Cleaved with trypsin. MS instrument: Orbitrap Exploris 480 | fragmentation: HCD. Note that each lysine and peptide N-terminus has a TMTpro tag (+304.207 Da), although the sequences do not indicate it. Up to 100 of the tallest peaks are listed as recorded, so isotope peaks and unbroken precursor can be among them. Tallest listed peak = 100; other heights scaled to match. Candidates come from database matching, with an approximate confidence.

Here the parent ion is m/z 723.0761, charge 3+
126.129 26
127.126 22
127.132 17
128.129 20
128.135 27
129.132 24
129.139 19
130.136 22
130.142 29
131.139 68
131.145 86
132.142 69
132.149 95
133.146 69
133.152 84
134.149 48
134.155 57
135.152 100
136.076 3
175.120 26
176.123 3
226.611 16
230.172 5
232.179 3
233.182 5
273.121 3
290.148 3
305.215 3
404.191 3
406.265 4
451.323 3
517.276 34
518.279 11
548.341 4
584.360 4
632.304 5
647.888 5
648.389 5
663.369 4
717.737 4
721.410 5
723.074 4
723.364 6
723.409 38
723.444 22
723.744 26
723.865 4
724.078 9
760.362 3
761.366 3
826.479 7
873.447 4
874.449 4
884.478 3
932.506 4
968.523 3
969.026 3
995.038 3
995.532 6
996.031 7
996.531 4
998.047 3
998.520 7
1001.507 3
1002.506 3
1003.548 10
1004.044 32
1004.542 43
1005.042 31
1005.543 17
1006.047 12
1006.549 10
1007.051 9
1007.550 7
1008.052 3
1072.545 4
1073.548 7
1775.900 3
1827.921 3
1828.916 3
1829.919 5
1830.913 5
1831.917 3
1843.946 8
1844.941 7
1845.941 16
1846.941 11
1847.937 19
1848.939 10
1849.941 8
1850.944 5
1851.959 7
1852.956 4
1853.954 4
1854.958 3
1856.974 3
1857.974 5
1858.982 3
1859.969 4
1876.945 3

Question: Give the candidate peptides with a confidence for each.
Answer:
1) TQEKAQLQDLNDR [0.99]

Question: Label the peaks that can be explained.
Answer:
mz,ion
126.129,tag reporter
127.126,tag reporter
127.132,tag reporter
128.129,tag reporter
128.135,tag reporter
129.132,tag reporter
129.139,tag reporter
130.136,tag reporter
130.142,tag reporter
131.139,tag reporter
131.145,tag reporter
132.142,tag reporter
132.149,tag reporter
133.146,tag reporter
133.152,tag reporter
134.149,tag reporter
134.155,tag reporter
135.152,tag reporter
175.120,y1
176.123,y1 13C
273.121,y2-NH3
290.148,y2
305.215,cleaved tag
404.191,y3
406.265,b1
517.276,y4
518.279,y4 13C
548.341,b4²⁺
632.304,y5
647.888,b6²⁺
648.389,b6²⁺ 13C
663.369,b3
723.074,prec³⁺
760.362,y6
761.366,y6 13C
873.447,y7
874.449,y7 13C
1001.507,y8
1002.506,y8 13C
1072.545,y9

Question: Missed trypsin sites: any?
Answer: 1, located after K4.

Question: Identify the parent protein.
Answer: Neurofilament light polypeptide (Nefl, P08551), residues 88 to 100.

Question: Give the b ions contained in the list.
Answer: b1, b3, b4 and b6.